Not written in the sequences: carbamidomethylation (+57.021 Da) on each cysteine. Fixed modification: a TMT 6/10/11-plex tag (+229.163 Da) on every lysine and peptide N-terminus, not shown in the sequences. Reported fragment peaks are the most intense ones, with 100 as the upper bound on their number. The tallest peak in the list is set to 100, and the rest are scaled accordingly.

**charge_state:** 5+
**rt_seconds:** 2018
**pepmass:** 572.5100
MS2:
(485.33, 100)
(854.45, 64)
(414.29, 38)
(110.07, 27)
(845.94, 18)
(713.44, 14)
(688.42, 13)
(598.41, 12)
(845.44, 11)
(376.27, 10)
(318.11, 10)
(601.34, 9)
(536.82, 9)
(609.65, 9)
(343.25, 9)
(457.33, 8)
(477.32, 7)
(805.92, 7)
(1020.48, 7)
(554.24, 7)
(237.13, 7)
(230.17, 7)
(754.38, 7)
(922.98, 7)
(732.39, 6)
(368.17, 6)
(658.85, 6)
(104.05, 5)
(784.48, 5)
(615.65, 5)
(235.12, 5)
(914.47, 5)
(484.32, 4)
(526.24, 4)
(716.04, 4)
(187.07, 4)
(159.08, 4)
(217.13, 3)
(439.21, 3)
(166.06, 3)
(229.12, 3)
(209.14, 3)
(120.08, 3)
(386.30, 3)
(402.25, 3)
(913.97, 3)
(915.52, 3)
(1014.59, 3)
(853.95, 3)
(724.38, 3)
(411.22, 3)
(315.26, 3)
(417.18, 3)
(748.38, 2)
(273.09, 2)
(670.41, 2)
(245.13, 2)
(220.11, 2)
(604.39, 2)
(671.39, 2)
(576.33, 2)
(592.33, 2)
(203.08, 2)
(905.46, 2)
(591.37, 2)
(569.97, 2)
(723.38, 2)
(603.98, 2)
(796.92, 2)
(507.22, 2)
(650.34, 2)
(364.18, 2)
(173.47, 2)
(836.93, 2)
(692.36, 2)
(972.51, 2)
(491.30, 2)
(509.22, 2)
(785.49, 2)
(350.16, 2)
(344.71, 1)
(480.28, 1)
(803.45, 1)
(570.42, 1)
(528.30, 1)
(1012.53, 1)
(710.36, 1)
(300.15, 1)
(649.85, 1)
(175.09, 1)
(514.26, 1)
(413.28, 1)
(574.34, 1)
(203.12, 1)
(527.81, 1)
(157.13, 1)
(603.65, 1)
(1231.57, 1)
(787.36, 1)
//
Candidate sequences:
1. LAAIDAMVHPFFDELRDPNTK, probability 0.99
PTMs: only the fixed ones | Elemental formula: C124[13C]8H206N30[15N]2O36S | Theoretical neutral mass: 2857.5202 Da | Backbone bonds with an ion: 20 of 20 | Source protein: Glycogen synthase kinase 3-like protein (CTHT_0061960, G0SE04) | Location: 307-327 | Protein's organism: Chaetomium thermophilum | Precursor neutral mass: 2857.514 Da | Order not fixed by the main ion series: none
Annotation: immonium M 104.05, immonium H 110.07, immonium F 120.08, internal DA-CO 159.08, internal AM-CO 175.09, internal DA 187.07, internal AM 203.08, internal VH-CO 209.14, internal PF-CO 217.13, internal ID 229.12, whole tag 230.17, internal HP 235.12, internal VH 237.13, internal PF 245.13, internal AID 300.15, a1 315.26, internal DAM 318.11, b1 343.25, y4++ 344.71, internal MVH 368.17, y1 376.27, a2 386.30, b2 414.29, internal DAMV 417.18, internal AMVH 439.21, a3 457.33, y2 477.32, y6++ 480.28, b3 485.33, internal PFFD 507.22, internal DELR 514.26, y7-H2O++ 527.81, y7-NH3++ 528.30, y7++ 536.82, y12+++ 569.97, a4 570.42, y3-NH3 574.34, b9++ 576.33, y3 591.37, y8-H2O++ 592.33, b4 598.41, y8++ 601.34, y13+++ 615.65, y9-H2O++ 649.85, y9-NH3++ 650.34, y9++ 658.85, y4-H2O 670.41, y4-NH3 671.39, y4 688.42, y15+++ 692.36, b5 713.44, y16+++ 716.04, y10-H2O++ 723.38, b17+++ 724.38, y10++ 732.39, y17+++ 754.38, b6 784.48, y11-H2O++ 796.92, y5 803.45, y11++ 805.92, y12-H2O++ 845.44, y12-NH3++ 845.94, y12++ 854.45, y13-H2O++ 913.97, y13-NH3++ 914.47, b7 915.52, y13++ 922.98, y14++ 972.51, b8 1014.59

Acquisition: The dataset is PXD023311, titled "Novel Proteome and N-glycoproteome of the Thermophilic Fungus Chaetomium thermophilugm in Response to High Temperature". Source organism: Thermochaetoides thermophila. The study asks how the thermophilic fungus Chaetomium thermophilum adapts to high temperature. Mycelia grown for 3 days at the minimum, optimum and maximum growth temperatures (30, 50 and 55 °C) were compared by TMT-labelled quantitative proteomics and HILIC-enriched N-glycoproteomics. Experimental condition: strain: CGMCC 3.17990; material: mycelium; medium: CCM medium; time: 3 days growth; temperature: 30, 50 and 55 °C mixed in one TMT set; fraction: 11. Digestion enzyme: trypsin. Fragmentation by HCD; spectra measured on Q Exactive Plus.